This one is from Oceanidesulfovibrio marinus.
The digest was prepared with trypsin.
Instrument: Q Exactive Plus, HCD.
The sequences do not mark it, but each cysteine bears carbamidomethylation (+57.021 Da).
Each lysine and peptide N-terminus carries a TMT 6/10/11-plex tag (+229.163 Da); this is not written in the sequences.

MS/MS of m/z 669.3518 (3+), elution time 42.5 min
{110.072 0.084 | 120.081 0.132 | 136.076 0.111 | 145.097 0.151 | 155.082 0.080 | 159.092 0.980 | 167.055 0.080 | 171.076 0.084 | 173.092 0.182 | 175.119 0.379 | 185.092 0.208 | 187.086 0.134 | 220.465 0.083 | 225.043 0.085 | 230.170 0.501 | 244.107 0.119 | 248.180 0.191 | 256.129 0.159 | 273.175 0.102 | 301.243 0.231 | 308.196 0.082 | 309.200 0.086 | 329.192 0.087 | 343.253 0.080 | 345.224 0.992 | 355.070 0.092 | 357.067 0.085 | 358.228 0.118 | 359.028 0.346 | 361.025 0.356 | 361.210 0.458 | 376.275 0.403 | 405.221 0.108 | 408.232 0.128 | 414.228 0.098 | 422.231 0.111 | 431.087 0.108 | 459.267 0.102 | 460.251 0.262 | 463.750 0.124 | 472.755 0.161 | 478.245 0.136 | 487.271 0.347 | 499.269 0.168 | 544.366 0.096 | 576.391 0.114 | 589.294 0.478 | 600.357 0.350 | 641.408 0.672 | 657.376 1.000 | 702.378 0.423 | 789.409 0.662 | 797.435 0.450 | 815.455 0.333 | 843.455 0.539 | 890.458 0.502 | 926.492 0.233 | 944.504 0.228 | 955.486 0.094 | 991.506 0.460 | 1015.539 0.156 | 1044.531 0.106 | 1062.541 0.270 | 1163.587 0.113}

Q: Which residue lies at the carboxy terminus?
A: R (arginine).

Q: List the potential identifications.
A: QELGWTATTSLEDGIR 99%

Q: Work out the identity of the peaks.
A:
657.376  b4
345.224  y3
159.092  immonium W
789.409  y7
843.455  b5
890.458  y8
230.170  intact tag
589.294  y5
991.506  y9
702.378  y6
175.119  y1
600.357  b3
487.271  b2
815.455  a5
1062.541  y10
460.251  y4
926.492  b6-H2O
944.504  b6
173.092  internal TA
1015.539  b7
145.097  internal TA-CO
244.107  internal GW
358.228  b1
1163.587  y11
1044.531  y10-H2O
155.082  internal TA-H2O

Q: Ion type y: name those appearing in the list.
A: y1, y3, y4, y5, y6, y7, y8, y9, y10 and y11.